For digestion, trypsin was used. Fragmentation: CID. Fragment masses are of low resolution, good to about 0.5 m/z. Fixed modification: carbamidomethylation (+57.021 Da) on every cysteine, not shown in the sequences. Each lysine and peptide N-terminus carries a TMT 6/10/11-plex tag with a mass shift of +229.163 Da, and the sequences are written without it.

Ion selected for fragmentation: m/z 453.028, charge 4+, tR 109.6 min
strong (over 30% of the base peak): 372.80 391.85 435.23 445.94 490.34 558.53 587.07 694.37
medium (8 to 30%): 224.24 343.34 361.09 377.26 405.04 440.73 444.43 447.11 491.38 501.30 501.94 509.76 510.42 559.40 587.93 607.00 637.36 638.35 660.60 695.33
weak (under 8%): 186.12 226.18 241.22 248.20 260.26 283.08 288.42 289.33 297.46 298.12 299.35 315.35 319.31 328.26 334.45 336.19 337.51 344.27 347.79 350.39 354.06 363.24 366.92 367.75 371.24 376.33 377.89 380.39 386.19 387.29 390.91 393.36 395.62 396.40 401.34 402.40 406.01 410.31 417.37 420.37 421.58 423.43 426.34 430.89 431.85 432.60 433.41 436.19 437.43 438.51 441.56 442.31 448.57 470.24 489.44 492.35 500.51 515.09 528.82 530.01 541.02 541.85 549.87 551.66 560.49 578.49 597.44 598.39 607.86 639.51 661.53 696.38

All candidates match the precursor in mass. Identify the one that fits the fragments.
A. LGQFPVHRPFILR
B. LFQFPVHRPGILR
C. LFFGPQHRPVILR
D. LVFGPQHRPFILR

C, LFFGPQHRPVILR. Ion types: b and y; matched: 7 for A, 10 for B, 25 for C and 7 for D.

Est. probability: 0.99
Ion assignments:
m/z 401.34: y_3
m/z 597.44: y_5
m/z 377.26: y_6^2+
m/z 445.94: y_7^2+
m/z 509.76: y_8^2+
m/z 558.53: y_9^2+
m/z 372.80: y_9^3+
m/z 587.07: y_10^2+
m/z 391.85: y_10^3+
m/z 660.60: y_11^2+
m/z 440.73: y_11^3+
m/z 343.34: b_1
m/z 490.34: b_2
m/z 637.36: b_3
m/z 694.37: b_4
m/z 607.00: b_8^2+
m/z 405.04: b_8^3+
m/z 491.38: b_2 13C
m/z 638.35: b_3 13C
m/z 695.33: b_4 13C